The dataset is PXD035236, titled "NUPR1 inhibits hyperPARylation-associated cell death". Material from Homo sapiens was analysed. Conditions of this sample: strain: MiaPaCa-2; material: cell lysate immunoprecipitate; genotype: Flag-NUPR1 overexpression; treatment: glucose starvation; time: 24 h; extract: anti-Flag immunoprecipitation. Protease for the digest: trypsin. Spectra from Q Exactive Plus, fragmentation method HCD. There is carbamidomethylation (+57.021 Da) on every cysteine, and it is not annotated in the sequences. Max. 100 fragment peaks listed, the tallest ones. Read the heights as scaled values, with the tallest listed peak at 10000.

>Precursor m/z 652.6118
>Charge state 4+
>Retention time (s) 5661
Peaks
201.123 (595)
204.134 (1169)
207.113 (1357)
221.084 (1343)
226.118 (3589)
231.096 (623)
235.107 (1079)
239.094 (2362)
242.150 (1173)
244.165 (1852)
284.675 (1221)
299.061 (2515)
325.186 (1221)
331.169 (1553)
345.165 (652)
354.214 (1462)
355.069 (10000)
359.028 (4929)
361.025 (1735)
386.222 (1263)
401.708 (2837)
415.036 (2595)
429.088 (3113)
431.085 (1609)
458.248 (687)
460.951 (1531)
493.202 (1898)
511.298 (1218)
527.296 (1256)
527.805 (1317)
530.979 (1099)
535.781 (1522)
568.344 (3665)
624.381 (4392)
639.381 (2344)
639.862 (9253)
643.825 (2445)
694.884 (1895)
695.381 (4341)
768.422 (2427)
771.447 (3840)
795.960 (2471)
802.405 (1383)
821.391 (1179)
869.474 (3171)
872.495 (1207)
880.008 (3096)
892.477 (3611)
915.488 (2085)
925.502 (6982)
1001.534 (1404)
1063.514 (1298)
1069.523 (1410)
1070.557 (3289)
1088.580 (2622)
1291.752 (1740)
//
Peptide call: RPVSAIFTESIQPQKPGPGAAATVGK, 0.90
Modifications: none | Error: +0.0 ppm | Explained intensity: 38% | Cleavages seen: 10 of 25 | Organism: Homo sapiens | Precursor neutral mass: 2606.418 Da | Stretches of unproven order: R1-A5, I11-Q12, P13-Q14, P16-V24, G25-K26
Matched peaks: 204.134: y2, 226.118: int. PGA, 354.214: int. PQK, 386.222: b7++, 511.298: b5, 527.296: y12++, 535.781: b10-H2O++, 624.381: b6, 639.862: y14++, 694.884: y15-H2O++, 695.381: y15-NH3++, 771.447: b7, 872.495: b8, 925.502: y11, 1001.534: b9, 1070.557: b10-H2O, 1088.580: b10